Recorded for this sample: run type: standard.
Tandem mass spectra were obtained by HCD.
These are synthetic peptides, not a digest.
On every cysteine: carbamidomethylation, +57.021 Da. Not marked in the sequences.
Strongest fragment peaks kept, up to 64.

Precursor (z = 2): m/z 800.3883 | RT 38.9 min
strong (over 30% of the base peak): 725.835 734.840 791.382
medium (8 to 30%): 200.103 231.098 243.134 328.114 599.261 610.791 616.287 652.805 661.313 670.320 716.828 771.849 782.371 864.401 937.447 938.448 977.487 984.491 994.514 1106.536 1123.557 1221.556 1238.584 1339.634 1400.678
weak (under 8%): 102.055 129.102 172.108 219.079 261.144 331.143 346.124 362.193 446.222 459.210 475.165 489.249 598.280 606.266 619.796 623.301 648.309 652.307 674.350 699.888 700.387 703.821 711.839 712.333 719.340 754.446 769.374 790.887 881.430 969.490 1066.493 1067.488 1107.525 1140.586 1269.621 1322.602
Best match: QAMERPPALEDTEL (confidence 0.99)
PTMs: none
Precursor mass error: +0.6 ppm
Bond coverage: 10 of 13
Observed mass: 1598.762 Da
Order taken from the database: Q1-A2, P6-A8
Peak labels:
- 261.144: y2
- 362.193: y3
- 606.266: y5
- 719.340: y6
- 984.491: y9
- 1140.586: y10
- 1269.621: y11
- 1400.678: y12
- 200.103: b2
- 331.143: b3
- 616.287: b5
- 881.430: b8
- 994.514: b9
- 1123.557: b10
- 1238.584: b11
- 619.796: b11^2
- 1339.634: b12
- 670.320: b12^2
- 734.840: b13^2
- 243.134: y2-H2O
- 459.210: y4-H2O
- 598.280: b5-H2O
- 599.261: b5-NH3
- 864.401: b8-NH3
- 977.487: b9-NH3
- 489.249: b9-NH3^2
- 1106.536: b10-NH3
- 1221.556: b11-NH3
- 610.791: b11-H2O^2
- 1322.602: b12-NH3
- 661.313: b12-H2O^2
- 725.835: b13-H2O^2
- 172.108: a2
- 791.382: prec-H2O^2
- 231.098: int(TE)
- 328.114: int(EDT-H2O)
- 346.124: int(EDT)
- 475.165: int(EDTE)
- 623.301: int(PPALED)
- 102.055: imm E